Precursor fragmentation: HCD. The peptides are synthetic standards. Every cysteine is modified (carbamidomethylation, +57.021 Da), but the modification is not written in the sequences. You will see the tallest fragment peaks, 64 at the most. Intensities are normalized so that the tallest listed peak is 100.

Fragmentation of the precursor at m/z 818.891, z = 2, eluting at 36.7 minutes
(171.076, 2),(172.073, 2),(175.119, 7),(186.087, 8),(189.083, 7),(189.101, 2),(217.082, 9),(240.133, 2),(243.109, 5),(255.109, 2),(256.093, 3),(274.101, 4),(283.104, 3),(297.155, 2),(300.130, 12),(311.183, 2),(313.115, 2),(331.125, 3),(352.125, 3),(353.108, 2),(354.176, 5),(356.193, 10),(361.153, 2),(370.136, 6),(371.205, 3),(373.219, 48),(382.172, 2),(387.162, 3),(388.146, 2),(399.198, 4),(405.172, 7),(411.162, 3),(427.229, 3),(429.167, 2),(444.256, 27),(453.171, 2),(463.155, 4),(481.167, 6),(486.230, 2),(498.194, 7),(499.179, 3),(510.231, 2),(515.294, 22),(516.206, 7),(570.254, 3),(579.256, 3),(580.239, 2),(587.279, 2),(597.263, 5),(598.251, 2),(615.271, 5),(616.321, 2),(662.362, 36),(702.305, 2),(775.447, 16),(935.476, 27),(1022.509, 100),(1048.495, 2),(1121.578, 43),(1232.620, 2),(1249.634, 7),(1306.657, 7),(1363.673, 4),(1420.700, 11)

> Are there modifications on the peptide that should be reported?
No, none to report.

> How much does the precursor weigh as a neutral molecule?
1635.767 Da, calculated as (m/z − 1.00728) × 2.

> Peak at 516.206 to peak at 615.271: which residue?
The peaks are 99.065 apart, matching valine (V) with residue mass 99.068.

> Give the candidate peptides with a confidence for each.
SEGGGQVSCIFAAPTR 0.99

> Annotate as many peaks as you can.
175.119 is y1 | 373.219 is y3 | 444.256 is y4 | 515.294 is y5 | 662.362 is y6 | 775.447 is y7 | 935.476 is y8 | 1022.509 is y9 | 1121.578 is y10 | 1249.634 is y11 | 1306.657 is y12 | 1363.673 is y13 | 1420.700 is y14 | 217.082 is b2 | 274.101 is b3 | 331.125 is b4 | 388.146 is b5 | 516.206 is b6 | 615.271 is b7 | 702.305 is b8 | 356.193 is y3-NH3 | 427.229 is y4-NH3 | 1232.620 is y11-NH3 | 616.321 is y11-H2O++ | 256.093 is b3-H2O | 313.115 is b4-H2O | 370.136 is b5-H2O | 498.194 is b6-H2O | 499.179 is b6-NH3 | 597.263 is b7-H2O | 598.251 is b7-NH3 | 587.279 is a7 | 172.073 is int. GGG | 186.087 is int. GQ | 240.133 is int. AAP | 243.109 is int. GGQ | 300.130 is int. GGGQ | 361.153 is int. SCI

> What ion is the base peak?
At m/z 1022.509 the ion is y9, which denotes the last 9 residues (SCIFAAPTR), charge 1+.